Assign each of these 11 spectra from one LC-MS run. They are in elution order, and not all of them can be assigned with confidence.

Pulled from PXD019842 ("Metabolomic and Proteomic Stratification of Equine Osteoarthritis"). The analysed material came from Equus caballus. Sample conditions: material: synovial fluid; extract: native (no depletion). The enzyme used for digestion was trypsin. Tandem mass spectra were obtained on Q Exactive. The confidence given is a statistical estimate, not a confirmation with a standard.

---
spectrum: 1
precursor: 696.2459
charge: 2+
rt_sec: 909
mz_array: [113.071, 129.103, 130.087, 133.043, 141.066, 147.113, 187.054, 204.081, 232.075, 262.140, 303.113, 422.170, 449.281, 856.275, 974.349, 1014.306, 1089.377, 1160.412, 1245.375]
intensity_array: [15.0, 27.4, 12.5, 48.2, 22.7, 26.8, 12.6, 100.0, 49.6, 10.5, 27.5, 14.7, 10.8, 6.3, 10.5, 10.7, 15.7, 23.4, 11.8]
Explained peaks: a2 = 204.08; b2 = 232.08; a1 = 133.04; b3 = 303.11; y1-18 = 129.10; y1 = 147.11; y10 = 1160.41; y9 = 1089.38; y3 = 422.17; y1-17 = 130.09; b11 = 1245.38; y8 = 974.35; y2 = 262.14; b8 = 856.28
Leading candidate: C(+57.02)AADESAENC(+57.02)DK with a sodium ion in place of a proton (+21.982 Da); the site is not settled (confidence 0.90)
Source protein: Albumin (ALB, P35747)
Protein positions: 77-88

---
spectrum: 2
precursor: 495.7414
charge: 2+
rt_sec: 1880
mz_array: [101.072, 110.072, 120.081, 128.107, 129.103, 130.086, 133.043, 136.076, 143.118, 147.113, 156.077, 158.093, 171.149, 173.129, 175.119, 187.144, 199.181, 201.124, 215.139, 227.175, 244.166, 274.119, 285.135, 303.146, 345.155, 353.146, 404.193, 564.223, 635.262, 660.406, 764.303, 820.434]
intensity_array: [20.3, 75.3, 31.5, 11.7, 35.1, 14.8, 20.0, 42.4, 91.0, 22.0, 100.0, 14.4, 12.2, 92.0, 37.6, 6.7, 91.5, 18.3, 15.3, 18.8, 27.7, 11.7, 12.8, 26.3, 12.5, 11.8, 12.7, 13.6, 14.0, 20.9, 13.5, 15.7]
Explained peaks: y1 = 156.08; a2 = 199.18; imm(H) = 110.07; imm(F) = 120.08; y2 = 303.15; imm(C(cam)) = 133.04; b2 = 227.18; y5 = 635.26; y4 = 564.22; y6 = 764.30; y2-18 = 285.14; y3 = 404.19
Leading candidate: LLEAC(+57.02)TFH (confidence 0.99)
Calculated monoisotopic mass: 989.4641 Da
Precursor error: +4.2 ppm
Bond coverage: 6 of 7
Peptide ends: one end was not made by the enzyme

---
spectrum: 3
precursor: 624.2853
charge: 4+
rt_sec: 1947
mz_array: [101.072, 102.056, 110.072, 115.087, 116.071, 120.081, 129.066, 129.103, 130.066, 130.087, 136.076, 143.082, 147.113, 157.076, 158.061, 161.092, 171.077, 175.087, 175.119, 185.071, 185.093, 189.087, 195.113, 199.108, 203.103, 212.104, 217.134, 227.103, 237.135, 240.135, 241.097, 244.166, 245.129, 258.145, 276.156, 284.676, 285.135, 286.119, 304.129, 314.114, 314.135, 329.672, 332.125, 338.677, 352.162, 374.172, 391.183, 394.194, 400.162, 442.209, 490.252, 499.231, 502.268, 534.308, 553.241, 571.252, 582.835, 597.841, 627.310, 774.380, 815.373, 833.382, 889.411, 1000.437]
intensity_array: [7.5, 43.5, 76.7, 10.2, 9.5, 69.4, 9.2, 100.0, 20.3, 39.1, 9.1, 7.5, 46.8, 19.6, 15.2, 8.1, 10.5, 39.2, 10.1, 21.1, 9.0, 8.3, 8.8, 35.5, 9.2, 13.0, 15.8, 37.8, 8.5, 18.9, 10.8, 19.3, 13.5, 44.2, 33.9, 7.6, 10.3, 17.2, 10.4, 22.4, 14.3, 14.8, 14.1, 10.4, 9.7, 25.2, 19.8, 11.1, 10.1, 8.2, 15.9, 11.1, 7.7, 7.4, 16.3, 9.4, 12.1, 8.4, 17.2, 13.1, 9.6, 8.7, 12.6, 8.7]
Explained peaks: y1-18 = 129.10; imm(H) = 110.07; imm(F) = 120.08; y1 = 147.11; y2-18 = 258.15; imm(E) = 102.06; a1 = 175.09; y1-17 = 130.09; EP internal = 227.10; EP-28 internal = 199.11; y2 = 276.16; PFE internal = 374.17; b2-18 = 314.11; y3 = 391.18; y5 = 627.31; y4 = 490.25; PF-28 internal = 217.13; PES internal = 314.14; b2 = 332.13; PF internal = 245.13; y6 = 774.38; y7 = 889.41; DFHV internal = 499.23; ST-18 internal = 171.08; a2 = 304.13; FH internal = 285.14; DFH internal = 400.16; HVD internal = 352.16; b6-18 = 815.37; TT internal = 203.10; TT-18 internal = 185.09; b6 = 833.38; y8-17 = 1000.44; HV internal = 237.14; ST internal = 189.09; b3-18 = 442.21; ST-28 internal = 161.09; EKPF internal = 502.27; imm(Q) = 101.07
Leading candidate: W(+15.99)EKPFEPESTTEQDFHVDEK (confidence 0.35); else something unlisted (confidence 0.65)

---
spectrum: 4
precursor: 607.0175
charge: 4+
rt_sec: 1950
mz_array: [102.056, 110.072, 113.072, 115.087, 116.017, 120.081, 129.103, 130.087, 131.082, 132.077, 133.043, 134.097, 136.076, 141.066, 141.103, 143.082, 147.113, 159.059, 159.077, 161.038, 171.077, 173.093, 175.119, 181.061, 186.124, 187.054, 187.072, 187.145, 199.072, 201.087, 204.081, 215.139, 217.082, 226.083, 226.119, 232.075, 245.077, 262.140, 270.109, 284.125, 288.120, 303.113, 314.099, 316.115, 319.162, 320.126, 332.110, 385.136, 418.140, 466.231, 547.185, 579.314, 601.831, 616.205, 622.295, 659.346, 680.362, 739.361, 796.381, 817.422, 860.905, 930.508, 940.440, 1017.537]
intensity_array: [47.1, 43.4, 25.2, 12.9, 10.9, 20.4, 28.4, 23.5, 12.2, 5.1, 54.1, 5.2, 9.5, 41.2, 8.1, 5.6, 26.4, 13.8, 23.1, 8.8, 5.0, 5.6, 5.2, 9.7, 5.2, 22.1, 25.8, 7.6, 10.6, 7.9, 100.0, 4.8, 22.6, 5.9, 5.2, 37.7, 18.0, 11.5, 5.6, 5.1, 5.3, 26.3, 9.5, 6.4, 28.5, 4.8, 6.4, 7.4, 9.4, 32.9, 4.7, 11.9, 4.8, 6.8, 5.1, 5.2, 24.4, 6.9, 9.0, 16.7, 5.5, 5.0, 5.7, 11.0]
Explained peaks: a2 = 204.08; a1 = 133.04; imm(E) = 102.06; imm(H) = 110.07; SA-18 internal = 141.07; b2 = 232.08; y4 = 466.23; y3 = 319.16; y1-18 = 129.10; y1 = 147.11; b3 = 303.11; AD internal = 187.07; y6 = 680.36; y1-17 = 130.09; SA internal = 159.08; ES internal = 217.08; imm(F) = 120.08; DE internal = 245.08; y7 = 817.42; AA-28 internal = 115.09; SA-28 internal = 131.08; y5 = 579.31; y2 = 262.14; y9 = 1017.54; ES-18 internal = 199.07; DES-18 internal = 314.10; b4 = 418.14; y13(2+) = 796.38; AE internal = 201.09; TL-28 internal = 187.15; y12(2+) = 739.36; b6-18 = 616.21; DES internal = 332.11; ADE internal = 316.12; ESA-18 internal = 270.11; AA internal = 143.08; AE-28 internal = 173.09; y14(2+) = 860.91; ESA internal = 288.12; y11(2+) = 659.35; y8 = 930.51; TL internal = 215.14; FGD internal = 320.13; y10(2+) = 601.83; b5 = 547.19
Leading candidate: C(+57.02)AADESAENC(+57.02)DK(+57.02)SLHTLFGDK (confidence 0.85); else C(+57.02)AADESAENC(+57.02)D(+57.02)KSLHTLFGDK (confidence 0.05)
Calculated monoisotopic mass: 2424.0322 Da
Precursor error: +3.6 ppm
Bond coverage: 18 of 20
Source protein: Albumin (ALB, P35747)
Protein positions: 77-97

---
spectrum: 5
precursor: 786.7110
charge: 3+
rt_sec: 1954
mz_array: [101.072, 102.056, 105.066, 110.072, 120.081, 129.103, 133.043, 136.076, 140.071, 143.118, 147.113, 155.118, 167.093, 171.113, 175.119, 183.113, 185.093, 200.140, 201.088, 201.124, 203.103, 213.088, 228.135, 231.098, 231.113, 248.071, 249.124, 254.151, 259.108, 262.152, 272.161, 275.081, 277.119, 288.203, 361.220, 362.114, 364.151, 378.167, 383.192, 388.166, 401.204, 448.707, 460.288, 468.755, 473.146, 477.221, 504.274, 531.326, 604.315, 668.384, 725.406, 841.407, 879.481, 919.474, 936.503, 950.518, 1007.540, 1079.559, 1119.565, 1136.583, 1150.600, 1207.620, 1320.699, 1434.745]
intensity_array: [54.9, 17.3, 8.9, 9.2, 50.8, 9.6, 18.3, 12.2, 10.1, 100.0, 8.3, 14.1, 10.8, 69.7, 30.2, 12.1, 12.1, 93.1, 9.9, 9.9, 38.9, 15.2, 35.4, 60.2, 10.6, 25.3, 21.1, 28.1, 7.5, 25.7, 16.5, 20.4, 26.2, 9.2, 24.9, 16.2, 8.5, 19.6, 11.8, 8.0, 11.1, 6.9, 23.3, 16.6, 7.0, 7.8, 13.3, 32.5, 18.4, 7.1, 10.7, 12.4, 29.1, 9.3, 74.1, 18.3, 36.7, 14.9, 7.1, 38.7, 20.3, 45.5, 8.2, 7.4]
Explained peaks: a2 = 143.12; NL-28 internal = 200.14; y8 = 936.50; b2 = 171.11; TE internal = 231.10; imm(F) = 120.08; y11 = 1207.62; TE-28 internal = 203.10; y10 = 1136.58; y9 = 1007.54; NL internal = 228.14; y5 = 531.33; y1 = 175.12; b3-18 = 254.15; EF internal = 277.12; y2 = 262.15; SC(+57.02) internal = 248.07; y3 = 361.22; y4 = 460.29; EF-28 internal = 249.12; C(+57.02)N internal = 275.08; TEF internal = 378.17; y11(2+) = 604.32; imm(C(cam)) = 133.04; imm(E) = 102.06; y8(2+) = 468.76; b3 = 272.16; SC(+57.02)N internal = 362.11; TE-18 internal = 213.09; y9(2+) = 504.27; y15(2+) = 841.41; VT-18 internal = 183.11; b4-18 = 383.19; b4 = 401.20; y6 = 725.41; AE internal = 201.09; VT internal = 201.12; y8-17 = 919.47; imm(H) = 110.07; FES internal = 364.15; y12 = 1320.70; C(+57.02)NL internal = 388.17; APNH(+57.02) internal = 477.22; EF-18 internal = 259.11; y13 = 1434.75; y10-17 = 1119.57
Leading candidate: AVTEFESC(+57.02)NLAEAPNH(+57.02)AVVSR (confidence 0.70); else something unlisted (confidence 0.30)

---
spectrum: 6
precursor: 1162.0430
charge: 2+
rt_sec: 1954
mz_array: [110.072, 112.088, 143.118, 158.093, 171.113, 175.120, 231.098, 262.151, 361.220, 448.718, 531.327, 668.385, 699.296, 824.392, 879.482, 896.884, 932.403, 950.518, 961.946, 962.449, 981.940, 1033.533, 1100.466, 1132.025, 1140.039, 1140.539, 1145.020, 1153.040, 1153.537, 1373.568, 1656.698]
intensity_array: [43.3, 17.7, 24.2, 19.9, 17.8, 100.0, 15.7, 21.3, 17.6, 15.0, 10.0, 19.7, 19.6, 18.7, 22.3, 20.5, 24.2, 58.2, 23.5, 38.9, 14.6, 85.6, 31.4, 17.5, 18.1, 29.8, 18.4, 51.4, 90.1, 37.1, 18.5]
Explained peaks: y1 = 175.12; precursor-17(2+) = 1153.54; y9 = 950.52; precursor-18(2+) = 1153.04; imm(H) = 110.07; b12 = 1373.57; a2 = 143.12; b17(2+) = 932.40; y8 = 879.48; y2 = 262.15; b16(2+) = 896.88; y1-17 = 158.09; y6 = 668.39; b6 = 699.30; b2 = 171.11; imm(R-17) = 112.09; y3 = 361.22; b18(2+) = 981.94; y5 = 531.33
Leading candidate: AVTEFESC(+57.02)NLAEAPNHAVVSR with a sodium ion in place of a proton (+21.982 Da) (unlocalised) (confidence 0.90)

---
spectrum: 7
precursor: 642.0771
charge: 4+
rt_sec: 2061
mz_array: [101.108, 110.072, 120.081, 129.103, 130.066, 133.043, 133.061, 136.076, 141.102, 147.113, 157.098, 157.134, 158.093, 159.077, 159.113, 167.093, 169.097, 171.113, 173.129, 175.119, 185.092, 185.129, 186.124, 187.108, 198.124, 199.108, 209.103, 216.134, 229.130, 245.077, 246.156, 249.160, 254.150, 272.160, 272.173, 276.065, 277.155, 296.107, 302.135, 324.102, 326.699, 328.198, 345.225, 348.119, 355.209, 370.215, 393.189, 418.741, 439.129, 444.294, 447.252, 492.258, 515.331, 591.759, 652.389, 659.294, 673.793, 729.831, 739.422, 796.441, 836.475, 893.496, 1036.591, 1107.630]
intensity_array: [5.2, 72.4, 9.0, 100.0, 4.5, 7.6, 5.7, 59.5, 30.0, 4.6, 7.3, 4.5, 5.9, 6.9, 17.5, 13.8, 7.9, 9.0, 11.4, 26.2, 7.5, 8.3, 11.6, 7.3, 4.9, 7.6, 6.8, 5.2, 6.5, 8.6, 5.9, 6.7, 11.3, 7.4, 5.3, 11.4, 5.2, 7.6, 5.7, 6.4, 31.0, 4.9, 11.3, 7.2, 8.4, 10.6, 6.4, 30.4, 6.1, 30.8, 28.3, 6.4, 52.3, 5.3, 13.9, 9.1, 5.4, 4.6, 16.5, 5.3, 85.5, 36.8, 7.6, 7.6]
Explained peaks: y8 = 836.48; imm(H) = 110.07; imm(Y) = 136.08; y5 = 515.33; y6(2+) = 326.70; y4 = 444.29; y8(2+) = 418.74; y1 = 175.12; SV-28 internal = 159.11; y7 = 739.42; y6 = 652.39; DC(+57.02) internal = 276.07; LAS-18 internal = 254.15; y3 = 345.23; y7(2+) = 370.22; AV internal = 171.11; DE internal = 245.08; LA internal = 185.13; SV-18 internal = 169.10; y10 = 1036.59; imm(C(cam)) = 133.04; y11 = 1107.63; b2-17 = 199.11; C(+57.02)Y-28 internal = 296.11; PS internal = 185.09; LAS internal = 272.16; SV internal = 187.11; PS-28 internal = 157.10; AS internal = 159.08; HA internal = 209.10; YL-28 internal = 249.16; y2-17 = 229.13; C(+57.02)Y internal = 324.10; PSHA internal = 393.19; PSHAV internal = 492.26; DC(+57.02)Y internal = 439.13; y1-17 = 158.09; y2 = 246.16; SVD internal = 302.14; b9(2+) = 591.76; YL internal = 277.16; a1 = 101.11; b2 = 216.13; b2-18 = 198.12; y3-17 = 328.20; b11(2+) = 729.83; LA-28 internal = 157.13
Leading candidate: KSVDEYK(+57.02)DC(+57.02)YLASIPSHAVVAR (confidence 0.25); else KSVDE(+57.02)YKDC(+57.02)YLASIPSHAVVAR (confidence 0.20); else KSVDEYKD(+57.02)C(+57.02)YLASIPSHAVVAR (confidence 0.15); else KSVD(+57.02)EYKDC(+57.02)YLASIPSHAVVAR (confidence 0.10); else something unlisted (confidence 0.30)

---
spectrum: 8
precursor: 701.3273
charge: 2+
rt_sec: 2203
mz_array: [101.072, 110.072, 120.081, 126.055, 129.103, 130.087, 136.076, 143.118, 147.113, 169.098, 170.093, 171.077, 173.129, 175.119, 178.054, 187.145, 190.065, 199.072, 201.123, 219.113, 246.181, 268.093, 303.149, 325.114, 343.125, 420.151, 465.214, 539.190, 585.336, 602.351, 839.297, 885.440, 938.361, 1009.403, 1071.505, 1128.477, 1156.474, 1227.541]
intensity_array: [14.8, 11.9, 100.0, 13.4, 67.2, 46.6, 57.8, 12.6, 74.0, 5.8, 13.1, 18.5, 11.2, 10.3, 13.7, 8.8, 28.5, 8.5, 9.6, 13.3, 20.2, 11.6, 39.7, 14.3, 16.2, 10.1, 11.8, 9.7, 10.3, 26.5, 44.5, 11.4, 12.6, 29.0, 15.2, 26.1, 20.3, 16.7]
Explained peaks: imm(F) = 120.08; y1 = 147.11; y1-18 = 129.10; y1-17 = 130.09; b8 = 839.30; b10 = 1009.40; a11 = 1128.48; b11 = 1156.47; y2 = 246.18; AF internal = 219.11; b9 = 938.36; b4 = 539.19
Leading candidate: C(+57.02)LENGAGDVAFVK with a sodium ion in place of a proton (+21.982 Da) (unlocalised) (confidence 0.90)
Source protein: Lactotransferrin (LTF, O77811)
Protein positions: 204-216

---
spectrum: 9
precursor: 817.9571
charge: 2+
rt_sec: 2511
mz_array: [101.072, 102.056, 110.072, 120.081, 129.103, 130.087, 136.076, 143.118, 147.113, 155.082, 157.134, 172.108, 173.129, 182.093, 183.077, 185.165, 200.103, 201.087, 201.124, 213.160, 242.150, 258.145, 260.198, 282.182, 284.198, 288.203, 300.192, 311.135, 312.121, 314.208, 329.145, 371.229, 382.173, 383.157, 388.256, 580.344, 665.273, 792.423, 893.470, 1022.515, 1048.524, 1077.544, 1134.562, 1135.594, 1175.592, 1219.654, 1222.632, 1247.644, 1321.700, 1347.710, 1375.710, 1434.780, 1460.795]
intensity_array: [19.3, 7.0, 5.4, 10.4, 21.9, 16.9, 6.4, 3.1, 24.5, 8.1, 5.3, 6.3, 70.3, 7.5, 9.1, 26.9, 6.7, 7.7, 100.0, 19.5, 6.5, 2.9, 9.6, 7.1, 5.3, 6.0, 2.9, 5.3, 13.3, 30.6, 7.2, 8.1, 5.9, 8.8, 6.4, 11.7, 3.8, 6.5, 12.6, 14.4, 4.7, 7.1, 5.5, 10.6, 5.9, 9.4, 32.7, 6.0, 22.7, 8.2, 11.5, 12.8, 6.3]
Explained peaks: b2 = 201.12; a2 = 173.13; y11 = 1222.63; b3 = 314.21; VI-28 internal = 185.17; y1 = 147.11; y12 = 1321.70; y1-18 = 129.10; VI internal = 213.16; imm(Q) = 101.07; y1-17 = 130.09; y9 = 1022.52; y13 = 1434.78; y8 = 893.47; b13 = 1375.71; y10 = 1135.59; y2 = 260.20; a12 = 1219.65; a13 = 1347.71; y3-17 = 371.23; b10 = 1077.54; IVS-18 internal = 282.18; imm(E) = 102.06; IQ internal = 242.15; y7 = 792.42; y3 = 388.26; b12 = 1247.64; b11 = 1134.56; IVS internal = 300.19
Leading candidate: TVIVSIETPDGIQIK, carrying a sodium ion in place of a proton (+21.982 Da) at an undetermined site (confidence 0.90)
Source protein: Complement C3 (C3, A0A9L0RG95)
Protein positions: 235-249

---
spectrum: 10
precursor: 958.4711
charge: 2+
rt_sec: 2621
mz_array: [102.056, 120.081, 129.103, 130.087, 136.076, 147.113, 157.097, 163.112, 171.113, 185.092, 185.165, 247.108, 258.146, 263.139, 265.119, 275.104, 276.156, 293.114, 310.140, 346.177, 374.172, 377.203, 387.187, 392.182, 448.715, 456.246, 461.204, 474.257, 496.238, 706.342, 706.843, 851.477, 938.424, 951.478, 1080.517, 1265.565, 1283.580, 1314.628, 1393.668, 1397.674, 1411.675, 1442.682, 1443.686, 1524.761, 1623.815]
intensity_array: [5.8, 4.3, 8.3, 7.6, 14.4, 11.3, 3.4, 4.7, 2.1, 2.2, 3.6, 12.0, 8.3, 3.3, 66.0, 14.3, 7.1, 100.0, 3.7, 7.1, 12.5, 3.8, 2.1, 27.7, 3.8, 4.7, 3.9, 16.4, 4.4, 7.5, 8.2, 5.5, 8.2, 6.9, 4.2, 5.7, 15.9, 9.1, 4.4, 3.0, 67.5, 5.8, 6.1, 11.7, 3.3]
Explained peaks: b2 = 293.11; y12 = 1411.68; a2 = 265.12; b3 = 392.18; y4 = 474.26; imm(Y) = 136.08; b2-18 = 275.10; b3-18 = 374.17; y13 = 1524.76; y1 = 147.11; y11 = 1314.63; y1-18 = 129.10; y2-18 = 258.15; y12(2+) 13C = 706.84; y1-17 = 130.09; y12(2+) = 706.34; y2 = 276.16; y8 = 951.48; b12 13C = 1443.69; b12 = 1442.68; a1 = 102.06; y4-18 = 456.25; y12-18 = 1393.67; imm(F) = 120.08; y9 = 1080.52; PSFE internal = 461.20; y3 = 377.20; PS-28 internal = 157.10; YV internal = 263.14; y14 = 1623.82; PS internal = 185.09
Leading candidate: EYVLPSFEVQVEPTEK with a sodium ion in place of a proton (+21.982 Da); the site is not settled (confidence 0.90)
Source protein: Complement C3 (C3, A0A9L0RG95)
Protein positions: 299-314

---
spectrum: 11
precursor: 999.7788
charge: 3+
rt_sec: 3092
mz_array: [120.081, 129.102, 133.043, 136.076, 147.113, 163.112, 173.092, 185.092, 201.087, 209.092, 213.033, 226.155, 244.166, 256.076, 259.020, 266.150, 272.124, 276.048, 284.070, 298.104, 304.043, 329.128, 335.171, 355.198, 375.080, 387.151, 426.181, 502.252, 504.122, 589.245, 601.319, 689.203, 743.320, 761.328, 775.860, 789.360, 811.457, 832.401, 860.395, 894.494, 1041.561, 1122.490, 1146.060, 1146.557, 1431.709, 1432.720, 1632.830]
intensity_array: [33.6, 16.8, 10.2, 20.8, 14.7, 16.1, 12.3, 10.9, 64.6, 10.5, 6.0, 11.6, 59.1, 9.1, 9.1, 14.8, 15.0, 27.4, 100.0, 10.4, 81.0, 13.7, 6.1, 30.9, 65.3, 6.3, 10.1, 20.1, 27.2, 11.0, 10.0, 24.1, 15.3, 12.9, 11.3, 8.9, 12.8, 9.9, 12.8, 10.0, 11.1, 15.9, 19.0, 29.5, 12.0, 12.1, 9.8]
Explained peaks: y2 = 244.17; imm(F) = 120.08; y3-18 = 355.20; y20(2+) 13C = 1146.56; b6-18 = 689.20; imm(Y) = 136.08; y4 = 502.25; y20(2+) = 1146.06; y1-18 = 129.10; AEA internal = 272.12; PPA internal = 266.15; y1 = 147.11; PAC(+57.02) internal = 329.13; y7 = 811.46; y12 13C = 1432.72; y12 = 1431.71; y2-18 = 226.16; y9 = 1041.56; PPAC(+57.02)Y internal = 589.25; a1 = 133.04; PPAC(+57.02) internal = 426.18; y8 = 894.49; y5 = 601.32; AEAD internal = 387.15
Leading candidate: C(+57.02)C(+57.02)AEADPPAC(+57.02)YATVFDQFT(-18.01)PLVEEPK (confidence 0.35); else something unlisted (confidence 0.65)